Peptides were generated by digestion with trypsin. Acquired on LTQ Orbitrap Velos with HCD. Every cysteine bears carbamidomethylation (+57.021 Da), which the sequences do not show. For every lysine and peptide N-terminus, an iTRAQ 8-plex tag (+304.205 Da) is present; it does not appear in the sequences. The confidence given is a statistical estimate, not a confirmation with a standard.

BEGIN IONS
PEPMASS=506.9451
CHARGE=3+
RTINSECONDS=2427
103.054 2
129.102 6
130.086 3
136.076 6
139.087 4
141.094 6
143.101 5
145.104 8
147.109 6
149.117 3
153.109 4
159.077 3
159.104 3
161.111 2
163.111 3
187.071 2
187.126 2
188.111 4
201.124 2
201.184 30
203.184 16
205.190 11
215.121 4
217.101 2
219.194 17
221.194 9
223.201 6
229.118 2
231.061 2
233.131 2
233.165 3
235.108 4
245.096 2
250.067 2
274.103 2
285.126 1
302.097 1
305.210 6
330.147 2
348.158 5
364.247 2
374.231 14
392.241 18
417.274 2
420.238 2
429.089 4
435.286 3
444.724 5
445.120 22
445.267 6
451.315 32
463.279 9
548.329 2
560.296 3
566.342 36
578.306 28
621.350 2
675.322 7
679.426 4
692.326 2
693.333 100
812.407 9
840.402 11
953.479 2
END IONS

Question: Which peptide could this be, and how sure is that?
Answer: SADDFIDK, very high

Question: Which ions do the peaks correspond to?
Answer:
- b4, 693.333
- y2, 566.342
- y1, 451.315
- b3, 578.306
- b1, 392.241
- b5, 840.402
- b2, 463.279
- a5, 812.407
- b4-18, 675.322
- intact tag, 305.210
- b2-18, 445.267
- y3, 679.426
- a2, 435.286
- int(AD-28), 159.077
- b3-18, 560.296
- y2-18, 548.329
- int(ID), 229.118
- int(DD), 231.061
- a1, 364.247
- int(AD), 187.071
- int(ID-28), 201.124
- b6, 953.479
- int(ADD), 302.097

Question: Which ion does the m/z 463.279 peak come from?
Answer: The peak at m/z 463.279 is b2: the first 2 residues (SA), charge 1+.

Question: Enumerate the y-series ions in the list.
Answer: y1, y2 and y3.

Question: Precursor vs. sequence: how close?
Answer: Calculated m/z: 506.9468; error: -3.4 ppm.

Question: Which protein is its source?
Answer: Nck-associated protein 1 (Nckap1, P55161, Rattus norvegicus), residues 396 to 403.